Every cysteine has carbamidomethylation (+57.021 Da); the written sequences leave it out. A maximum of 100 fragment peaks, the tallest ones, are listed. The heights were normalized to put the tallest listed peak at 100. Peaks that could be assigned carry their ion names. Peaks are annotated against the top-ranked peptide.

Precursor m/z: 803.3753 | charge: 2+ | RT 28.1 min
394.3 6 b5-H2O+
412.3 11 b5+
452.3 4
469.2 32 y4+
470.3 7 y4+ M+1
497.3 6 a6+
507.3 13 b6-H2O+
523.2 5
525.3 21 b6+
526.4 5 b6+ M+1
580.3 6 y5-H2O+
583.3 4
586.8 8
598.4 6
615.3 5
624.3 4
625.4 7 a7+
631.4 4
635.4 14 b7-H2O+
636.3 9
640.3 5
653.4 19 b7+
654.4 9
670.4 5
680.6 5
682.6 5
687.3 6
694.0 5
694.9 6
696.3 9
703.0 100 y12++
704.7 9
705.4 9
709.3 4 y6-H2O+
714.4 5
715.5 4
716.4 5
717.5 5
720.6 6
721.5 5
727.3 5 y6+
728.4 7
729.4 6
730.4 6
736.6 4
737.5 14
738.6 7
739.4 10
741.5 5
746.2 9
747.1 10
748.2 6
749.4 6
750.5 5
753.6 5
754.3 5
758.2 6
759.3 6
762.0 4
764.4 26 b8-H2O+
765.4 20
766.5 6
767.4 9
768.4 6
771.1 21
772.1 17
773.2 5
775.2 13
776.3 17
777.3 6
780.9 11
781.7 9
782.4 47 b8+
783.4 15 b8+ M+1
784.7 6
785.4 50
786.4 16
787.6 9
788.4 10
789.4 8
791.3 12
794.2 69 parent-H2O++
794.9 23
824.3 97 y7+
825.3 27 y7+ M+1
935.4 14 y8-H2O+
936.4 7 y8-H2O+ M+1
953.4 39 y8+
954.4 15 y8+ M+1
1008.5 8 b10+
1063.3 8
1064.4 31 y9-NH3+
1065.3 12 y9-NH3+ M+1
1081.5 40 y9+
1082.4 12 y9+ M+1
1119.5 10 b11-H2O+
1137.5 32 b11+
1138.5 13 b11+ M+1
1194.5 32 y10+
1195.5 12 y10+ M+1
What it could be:
1. GGSPIIQEPEEPSEH	high, 99%
PTMs: none
Precursor mass error: +2.6 ppm
Backbone bonds with an ion: 8 of 14
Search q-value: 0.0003
Neutral mass: 1604.736 Da
Termini: one end was not made by the enzyme
Order not shown by the fragments: G1-S3, P4-I5, P12-H15

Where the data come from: Fragmentation was carried out by CID, with Orbitrap Fusion ETD as the instrument. Fragment masses are of low resolution, good to about 0.5 m/z. Origin: chemical peptide synthesis.